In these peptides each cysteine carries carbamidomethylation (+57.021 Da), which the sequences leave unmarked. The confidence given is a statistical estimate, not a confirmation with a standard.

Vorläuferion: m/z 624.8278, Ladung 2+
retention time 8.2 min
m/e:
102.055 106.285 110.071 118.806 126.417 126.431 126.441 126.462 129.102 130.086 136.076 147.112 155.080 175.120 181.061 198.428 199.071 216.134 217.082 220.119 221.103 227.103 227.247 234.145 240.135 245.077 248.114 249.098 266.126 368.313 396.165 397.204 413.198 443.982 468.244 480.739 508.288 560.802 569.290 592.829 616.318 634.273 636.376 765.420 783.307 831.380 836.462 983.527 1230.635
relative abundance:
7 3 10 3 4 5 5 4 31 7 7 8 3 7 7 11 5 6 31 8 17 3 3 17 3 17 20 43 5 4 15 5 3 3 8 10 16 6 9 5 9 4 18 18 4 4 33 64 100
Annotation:
* 983.53 = y8
* 249.10 = b2-NH3
* 836.46 = y7
* 248.11 = b2-H2O
* 765.42 = y6
* 636.38 = y5
* 508.29 = y4
* 396.17 = b3-NH3
* 110.07 = imm(H)
* 616.32 = prec-NH3 2+
* 175.12 = y1
* 136.08 = imm(Y)
* 102.06 = imm(E)
* 560.80 = y9 2+
* 266.13 = b2
* 413.20 = b3
ID: QHFAEKGYLR
Probability correct: 99%
Competing matches: none close
Chemical formula: C57H85N17O15; Precursor mass error: -0.0 ppm; Intensity explained: 44%; Cleavages seen: 7 of 9; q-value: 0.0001; From protein: Glutaminase A (SMACR_02525, A0A8S8ZQD4); Protein positions: 238-247; Taxon: Sordaria macrospora; Order not shown by the fragments: G7-L9

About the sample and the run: Sample organism: Sordaria macrospora. Recorded for this sample: strain: R19027 (wild type); genotype: wild type; genome: PRJNA391581; material: mycelium; time: 7 days; medium: BMM liquid medium; method: trypsin digestion, pH 8. Cleaved with trypsin.